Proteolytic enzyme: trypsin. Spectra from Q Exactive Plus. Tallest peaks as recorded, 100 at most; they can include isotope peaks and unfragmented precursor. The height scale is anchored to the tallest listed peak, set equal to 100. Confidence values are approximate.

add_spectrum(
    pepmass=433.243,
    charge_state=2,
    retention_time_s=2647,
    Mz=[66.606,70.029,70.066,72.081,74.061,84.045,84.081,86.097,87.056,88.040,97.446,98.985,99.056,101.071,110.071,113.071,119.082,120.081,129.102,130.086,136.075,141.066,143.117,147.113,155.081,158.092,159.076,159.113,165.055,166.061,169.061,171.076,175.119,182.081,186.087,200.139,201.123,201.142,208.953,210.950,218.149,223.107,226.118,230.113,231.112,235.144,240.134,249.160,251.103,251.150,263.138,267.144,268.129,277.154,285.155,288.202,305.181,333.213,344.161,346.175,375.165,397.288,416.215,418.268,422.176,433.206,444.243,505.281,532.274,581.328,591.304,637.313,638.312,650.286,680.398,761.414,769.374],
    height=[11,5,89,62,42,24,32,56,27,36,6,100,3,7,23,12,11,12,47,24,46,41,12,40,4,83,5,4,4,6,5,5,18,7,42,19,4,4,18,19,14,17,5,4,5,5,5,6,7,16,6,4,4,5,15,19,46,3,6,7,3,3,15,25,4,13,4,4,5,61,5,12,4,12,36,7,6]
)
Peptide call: NAVYLSAK
Estimated confidence: high
PTMs: none; Formula: C39H64N10O12; Order taken from the database: N1-A2
Fragment assignments: 72.081: imm. V, 84.081: imm. K-NH3, 86.097: imm. L/I, 87.056: a(1), 129.102: y(1)-H2O, 130.086: y(1)-NH3, 136.075: imm. Y, 141.066: int. SA-H2O, 147.113: y(1), 158.092: a(2), 159.076: int. SA, 169.061: b(2)-NH3, 186.087: b(2), 200.139: y(2)-H2O, 201.123: y(2)-NH3, 201.142: y(2)-H2O M+1, 218.149: y(2), 235.144: int. VY-CO, 249.160: int. YL-CO, 263.138: int. VY, 267.144: b(3)-H2O, 268.129: b(3)-NH3, 277.154: int. YL, 285.155: b(3), 305.181: y(3), 418.268: y(4), 581.328: y(5), 680.398: y(6)